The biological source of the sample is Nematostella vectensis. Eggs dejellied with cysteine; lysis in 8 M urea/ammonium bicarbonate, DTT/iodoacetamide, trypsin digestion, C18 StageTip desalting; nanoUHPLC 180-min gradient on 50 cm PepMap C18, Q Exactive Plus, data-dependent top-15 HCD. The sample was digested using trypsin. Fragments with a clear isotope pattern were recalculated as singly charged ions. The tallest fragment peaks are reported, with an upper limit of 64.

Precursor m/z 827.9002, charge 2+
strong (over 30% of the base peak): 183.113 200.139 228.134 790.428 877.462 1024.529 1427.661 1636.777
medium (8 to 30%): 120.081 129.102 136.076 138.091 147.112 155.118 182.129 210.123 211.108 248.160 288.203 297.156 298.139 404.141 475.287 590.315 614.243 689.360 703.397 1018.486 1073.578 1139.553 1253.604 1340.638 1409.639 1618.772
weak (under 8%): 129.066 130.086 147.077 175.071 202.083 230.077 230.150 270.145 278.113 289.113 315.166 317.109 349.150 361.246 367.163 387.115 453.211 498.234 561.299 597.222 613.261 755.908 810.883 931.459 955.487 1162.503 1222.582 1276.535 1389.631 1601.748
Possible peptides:
1. QVSSNDFSSLDNLTK, probability 99%
PTMs: none | Molecular formula: C69H111N19O28 | Calculated monoisotopic mass: 1653.7846 Da | Error: +0.8 ppm | Share of listed intensity explained: 67% | Bonds covered: 13 of 14 | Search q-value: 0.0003 | From protein: threonine--tRNA ligase (NEMVEDRAFT_v1g219591, A7SYN6) | Position in protein: 29-43 | Organism: Nematostella vectensis | Measured neutral mass: 1653.786 Da | Residues the ladder does not order: Q1-V2
Peak annotations:
120.081: immonium F
129.102: y1-H2O
130.086: y1-NH3
147.077: SS-CO internal
147.112: y1
175.071: SS internal
200.139: a2
202.083: SN internal
210.123: b2-H2O
211.108: b2-NH3
228.134: b2
230.077: ND internal
230.150: y2-H2O
248.160: y2
289.113: SSN internal
297.156: b3-H2O
298.139: b3-NH3
315.166: b3
317.109: SND internal
361.246: y3
404.141: SSND internal
475.287: y4
498.234: b5-H2O
590.315: y5
613.261: b6-H2O
614.243: b6-NH3
703.397: y6
790.428: y7
877.462: y8
1024.529: y9
1139.553: y10
1162.503: b11-H2O
1253.604: y11
1276.535: b12-H2O
1340.638: y12
1389.631: b13-H2O
1409.639: y13-H2O
1427.661: y13